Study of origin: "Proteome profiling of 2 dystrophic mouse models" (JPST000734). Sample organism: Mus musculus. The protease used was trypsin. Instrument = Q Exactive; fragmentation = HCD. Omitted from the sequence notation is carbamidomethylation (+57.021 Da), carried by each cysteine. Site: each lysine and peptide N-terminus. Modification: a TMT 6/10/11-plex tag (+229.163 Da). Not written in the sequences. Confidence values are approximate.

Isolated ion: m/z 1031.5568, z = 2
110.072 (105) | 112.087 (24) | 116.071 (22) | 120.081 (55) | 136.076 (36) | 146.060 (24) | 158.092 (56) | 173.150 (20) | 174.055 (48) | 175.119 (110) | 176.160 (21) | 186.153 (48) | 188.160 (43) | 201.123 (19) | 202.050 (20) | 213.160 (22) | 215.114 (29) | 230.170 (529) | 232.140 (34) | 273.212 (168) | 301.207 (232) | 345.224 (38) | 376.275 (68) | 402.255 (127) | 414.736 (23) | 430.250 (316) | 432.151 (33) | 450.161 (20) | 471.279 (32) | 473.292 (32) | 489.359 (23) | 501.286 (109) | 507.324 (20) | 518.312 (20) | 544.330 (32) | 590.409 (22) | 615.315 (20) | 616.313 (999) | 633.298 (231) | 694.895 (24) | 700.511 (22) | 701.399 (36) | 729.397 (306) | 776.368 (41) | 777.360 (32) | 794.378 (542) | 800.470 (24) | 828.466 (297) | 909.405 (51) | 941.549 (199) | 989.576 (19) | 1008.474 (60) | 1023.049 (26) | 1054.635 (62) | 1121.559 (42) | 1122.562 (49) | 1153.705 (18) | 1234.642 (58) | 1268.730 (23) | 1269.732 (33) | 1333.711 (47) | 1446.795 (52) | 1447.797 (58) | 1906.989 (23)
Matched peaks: 616.313: b4 | 794.378: y7 | 230.170: cleaved tag | 430.250: b2 | 729.397: b5 | 828.466: b6 | 301.207: b1 | 633.298: y5-NH3 | 941.549: b7 | 273.212: a1 | 402.255: a2 | 175.119: y1 | 501.286: b3 | 1054.635: b8 | 1008.474: y9 | 1447.797: y13 isotope | 1234.642: y11 | 158.092: y1-NH3 | 1446.795: y13 | 909.405: y8 | 1122.562: y10 isotope | 1333.711: y12 | 1121.559: y10 | 776.368: y7-H2O | 345.224: y3 | 701.399: a5 | 232.140: y2 | 1269.732: b10 isotope | 473.292: a3 | 777.360: y7-NH3 | 215.114: y2-NH3 | 1023.049: prec-NH3^2 | 800.470: a6 | 112.087: Imm-R-NH3 | 1268.730: b10 | 213.160: IV internal | 450.161: GSW[Dioxidation]S internal | 201.123: SI internal | 1153.705: b9
Peptide call: AEADIVLLVDGSW[Dioxidation]SIGR - 85%
Mods: dioxidation on W13; Theoretical neutral mass: 2061.0945 Da; Share of listed intensity explained: 86%; Source protein: Collagen alpha-1(XII) chain (Col12a1, Q60847); Position in protein: 1196-1212; Precursor neutral mass: 2061.099 Da; Order not fixed by the main ion series: G11-S14